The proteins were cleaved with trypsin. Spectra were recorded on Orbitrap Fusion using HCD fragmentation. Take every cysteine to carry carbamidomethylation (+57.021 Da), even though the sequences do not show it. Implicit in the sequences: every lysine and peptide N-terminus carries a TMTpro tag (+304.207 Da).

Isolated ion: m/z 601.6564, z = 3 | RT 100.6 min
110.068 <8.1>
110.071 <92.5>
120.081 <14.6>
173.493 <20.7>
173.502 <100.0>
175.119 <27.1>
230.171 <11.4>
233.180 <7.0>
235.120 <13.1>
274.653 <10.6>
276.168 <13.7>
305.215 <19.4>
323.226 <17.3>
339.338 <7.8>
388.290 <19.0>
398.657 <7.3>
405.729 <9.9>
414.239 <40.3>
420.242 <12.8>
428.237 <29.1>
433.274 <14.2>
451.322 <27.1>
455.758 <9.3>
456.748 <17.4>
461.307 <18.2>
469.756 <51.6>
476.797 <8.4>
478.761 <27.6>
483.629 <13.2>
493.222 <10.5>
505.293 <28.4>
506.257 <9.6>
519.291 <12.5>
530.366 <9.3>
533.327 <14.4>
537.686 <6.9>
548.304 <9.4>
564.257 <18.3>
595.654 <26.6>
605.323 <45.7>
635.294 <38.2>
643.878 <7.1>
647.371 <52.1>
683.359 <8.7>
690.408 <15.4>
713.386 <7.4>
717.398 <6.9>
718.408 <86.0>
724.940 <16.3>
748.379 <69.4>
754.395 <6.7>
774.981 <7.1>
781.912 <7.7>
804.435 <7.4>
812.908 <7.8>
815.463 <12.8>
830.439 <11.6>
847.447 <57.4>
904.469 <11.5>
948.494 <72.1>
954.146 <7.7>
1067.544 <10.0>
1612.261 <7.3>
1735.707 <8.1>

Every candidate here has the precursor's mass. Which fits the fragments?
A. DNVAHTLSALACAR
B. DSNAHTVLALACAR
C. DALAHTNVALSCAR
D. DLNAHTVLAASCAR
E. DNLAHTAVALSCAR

Answer: D (DLNAHTVLAASCAR).

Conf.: secure
Interpreted peaks: y1 at 175.119, y4 at 493.222, y5 at 564.257, y6 at 635.294, y7 at 748.379, y8 at 847.447, y9 at 948.494, b1 at 420.242, b2 at 533.327, b3 at 647.371, b4 at 718.408, b5^2 at 428.237, b6^2 at 478.761, y10-H2O at 1067.544, y13-H2O^2 at 683.359, b6-H2O^2 at 469.756, b7-H2O^2 at 519.291, a4 at 690.408, precursor-H2O^3 at 595.654, imm. H at 110.071, tag ion at 305.215